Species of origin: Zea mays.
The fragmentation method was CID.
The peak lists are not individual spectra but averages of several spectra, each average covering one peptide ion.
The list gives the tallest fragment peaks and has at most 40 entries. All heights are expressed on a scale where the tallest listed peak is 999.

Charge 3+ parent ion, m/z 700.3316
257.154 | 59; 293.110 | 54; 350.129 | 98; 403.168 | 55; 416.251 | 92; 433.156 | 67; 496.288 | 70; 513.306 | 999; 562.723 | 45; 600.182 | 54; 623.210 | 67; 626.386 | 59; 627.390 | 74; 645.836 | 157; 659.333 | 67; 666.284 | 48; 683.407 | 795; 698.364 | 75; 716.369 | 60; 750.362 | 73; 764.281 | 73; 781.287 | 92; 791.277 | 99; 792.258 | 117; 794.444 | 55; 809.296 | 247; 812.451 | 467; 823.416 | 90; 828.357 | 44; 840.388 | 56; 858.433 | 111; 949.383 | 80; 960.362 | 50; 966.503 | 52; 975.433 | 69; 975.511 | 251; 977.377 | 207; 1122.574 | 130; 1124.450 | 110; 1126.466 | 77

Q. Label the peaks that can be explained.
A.
ion	m/z
y5	513.306
y7	683.407
y8	812.451
y9	975.511
b7	809.296
b9	977.377
y12++	645.836
y10	1122.574
b7-NH3	792.258
b10	1124.450
b7-H2O	791.277
int YEG	350.129
y4	416.251
a7	781.287
a9	949.383
y5-NH3	496.288
b6	623.210
y5++	257.154
y6	626.386
y8-H2O	794.444
int YE	293.110
b9-NH3	960.362

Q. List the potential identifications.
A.
  FNSGC(+57.02)GWPAFYEGLPGAIR - 99%

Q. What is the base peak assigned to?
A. m/z 513.306 is assigned as y5, that is, the last 5 residues (PGAIR), charge 1+.

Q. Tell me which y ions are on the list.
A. y4, y5, y6, y7, y8, y9, y10 and y12.